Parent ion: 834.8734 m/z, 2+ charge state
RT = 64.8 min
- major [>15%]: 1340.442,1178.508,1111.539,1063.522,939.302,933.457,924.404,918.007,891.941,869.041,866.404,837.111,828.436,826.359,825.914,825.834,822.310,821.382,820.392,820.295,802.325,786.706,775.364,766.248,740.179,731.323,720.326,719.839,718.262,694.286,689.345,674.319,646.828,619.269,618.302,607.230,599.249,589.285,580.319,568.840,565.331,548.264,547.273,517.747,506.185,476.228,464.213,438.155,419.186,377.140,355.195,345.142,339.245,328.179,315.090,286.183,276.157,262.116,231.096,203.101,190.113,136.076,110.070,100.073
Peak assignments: {"y2": 276.16, "y4": 476.23, "y5": 547.27, "y6": 618.30, "y7": 689.35, "y8": 820.39, "y9": 933.46, "y11^2": 589.29, "y13^2": 719.84, "b2": 231.10, "b3": 345.14, "b5": 607.23, "b6-18": 718.26, "a2": 203.10, "p-17^2": 826.36, "ENFD internal": 506.19}
Peptide call: TENFDEIMAAAAEEK
Match probability: 0.99
Modifications: none
Chemical formula: C70H109N17O28S
Monoisotopic mass: 1667.7349 Da
Mass error: -1.6 ppm
Share of listed intensity explained: 29%
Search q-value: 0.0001
From protein: DNA/RNA-binding protein Alba-like domain-containing protein (L484_025803, W9REJ1)
Position in protein: 106-120
Measured neutral mass: 1667.732 Da
Residues whose order the peaks leave open: T1-E2, A12-E13, E14-K15

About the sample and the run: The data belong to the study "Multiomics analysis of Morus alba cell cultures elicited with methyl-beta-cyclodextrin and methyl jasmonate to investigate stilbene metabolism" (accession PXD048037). The sample was sourced from Morus alba. The sample: material: suspension culture cells; extract: total protein, phenol extraction, tryptic digest. The digest was prepared with trypsin. Instrument and fragmentation method: 6550 iFunnel Q-TOF LC/MS, CID.